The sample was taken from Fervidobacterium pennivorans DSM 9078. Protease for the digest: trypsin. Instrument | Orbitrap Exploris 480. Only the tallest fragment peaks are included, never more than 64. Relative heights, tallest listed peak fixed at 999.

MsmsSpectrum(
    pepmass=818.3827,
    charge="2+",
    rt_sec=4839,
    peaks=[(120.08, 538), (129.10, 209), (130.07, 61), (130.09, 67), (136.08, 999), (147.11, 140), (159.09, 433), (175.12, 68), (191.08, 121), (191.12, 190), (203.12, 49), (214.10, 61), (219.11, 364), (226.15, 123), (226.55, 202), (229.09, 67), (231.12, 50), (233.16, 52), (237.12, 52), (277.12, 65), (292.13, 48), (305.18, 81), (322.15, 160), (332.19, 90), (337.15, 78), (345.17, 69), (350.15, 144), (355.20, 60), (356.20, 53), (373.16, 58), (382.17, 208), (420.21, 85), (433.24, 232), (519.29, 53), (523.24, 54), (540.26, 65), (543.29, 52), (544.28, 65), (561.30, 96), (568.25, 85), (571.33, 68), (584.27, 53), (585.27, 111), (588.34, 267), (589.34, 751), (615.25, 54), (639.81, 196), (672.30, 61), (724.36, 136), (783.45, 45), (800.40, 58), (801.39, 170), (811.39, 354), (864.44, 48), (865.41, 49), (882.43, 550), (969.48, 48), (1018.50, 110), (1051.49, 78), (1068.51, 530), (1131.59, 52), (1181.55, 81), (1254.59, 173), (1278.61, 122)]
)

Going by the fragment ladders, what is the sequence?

At charge 2+, a precursor m/z of 818.3827 gives a neutral mass of 1634.751 Da.

y ladder, read from the C-terminal end, beginning with water plus a proton (19.018):
y1 147.11: +128.09 = K
y3 332.19: +185.08 = maybe A + N, or G + Q; order not shown
y4 433.24: +101.05 = T
y5 561.30: +128.06 = Q
y6 724.36: +163.06 = Y
y7 811.39: +87.03 = S
y8 882.43: +71.04 = A
y9 1068.51: +186.08 = W
y10 1254.59: +186.08 = W
Going from the last y ion to the whole peptide (MH+): 381.17 = a gap, not read here

b ions in order from the N-terminus, measured from a proton (1.007):
b2 219.11: +218.10 = maybe A + F; order not shown
b3 382.17: +163.06 = Y
b4 568.25: +186.08 = W

Reading, N- to C-terminus: (218.10 Da)YWWASYQT(185.08 Da)K (unresolved stretches are given as masses).

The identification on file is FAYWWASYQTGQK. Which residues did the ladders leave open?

The gap of 218.10 is FA, calculated 218.106.
The gap of 185.08 is GQ, calculated 185.080.
Its calculated mass is 1634.752 Da, and the precursor gives 1634.751.

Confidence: 99%
Assigned peaks:
* 136.08 = Imm-Y
* 882.43 = y(8)
* 120.08 = Imm-F
* 1068.51 = y(9)
* 159.09 = Imm-W
* 219.11 = b(2)
* 811.39 = y(7)
* 433.24 = y(4)
* 129.10 = y(1)-H2O
* 382.17 = b(3)
* 191.12 = a(2)
* 1254.59 = y(10)
* 322.15 = int(YW-CO)
* 350.15 = int(YW)
* 147.11 = y(1)
* 724.36 = y(6)
* 561.30 = y(5)
* 332.19 = y(3)
* 568.25 = b(4)
* 1051.49 = y(9)-NH3
* 345.17 = int(WW-CO)
* 130.09 = y(1)-NH3
* 540.26 = a(4)
* 373.16 = int(WW)
* 543.29 = y(5)-H2O
* 865.41 = y(8)-NH3
* 292.13 = int(YQ)